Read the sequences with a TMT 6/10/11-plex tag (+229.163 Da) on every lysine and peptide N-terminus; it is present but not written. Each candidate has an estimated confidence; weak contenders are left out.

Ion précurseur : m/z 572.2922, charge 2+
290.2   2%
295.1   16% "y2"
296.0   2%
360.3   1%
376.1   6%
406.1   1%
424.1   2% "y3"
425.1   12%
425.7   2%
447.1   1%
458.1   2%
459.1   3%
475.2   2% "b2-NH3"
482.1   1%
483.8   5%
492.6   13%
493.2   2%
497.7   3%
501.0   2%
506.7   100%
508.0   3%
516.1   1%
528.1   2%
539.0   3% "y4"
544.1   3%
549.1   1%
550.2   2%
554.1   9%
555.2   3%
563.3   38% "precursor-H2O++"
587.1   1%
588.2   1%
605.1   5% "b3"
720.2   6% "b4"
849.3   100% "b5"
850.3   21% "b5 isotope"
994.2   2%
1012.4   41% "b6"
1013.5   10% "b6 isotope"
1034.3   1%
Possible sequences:
* DFLDEYI (confidence 98%)
Modified residues: only the fixed ones | Formula: C51[13C]4H79N8[15N]O17 | Peptide ends: one end was not made by the enzyme | Residues the ladder does not order: D1-L3

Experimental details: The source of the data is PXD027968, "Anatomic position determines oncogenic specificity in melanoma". The sample was obtained from Homo sapiens. The study asks why CRKL amplification drives acral melanoma and identifies CRKL interaction partners by immunoprecipitation mass spectrometry. A melanoma cell line overexpressing V5-tagged CRKL was compared with one overexpressing untagged CRKL, with anti-V5 pull-downs in replicates combined into one TMT11-plex set. Sample conditions: strain: WM3918; material: melanoma cells; genotype: CRKL overexpression; extract: anti-V5 immunoprecipitation; multiplexed groups: V5-tagged CRKL bait (6 replicates) and untagged CRKL control (5 replicates). The digestion used trypsin. Fragmentation was carried out by CID, with Orbitrap Fusion Lumos as the instrument. Low-resolution MS/MS; allow 0.5 m/z on fragment masses.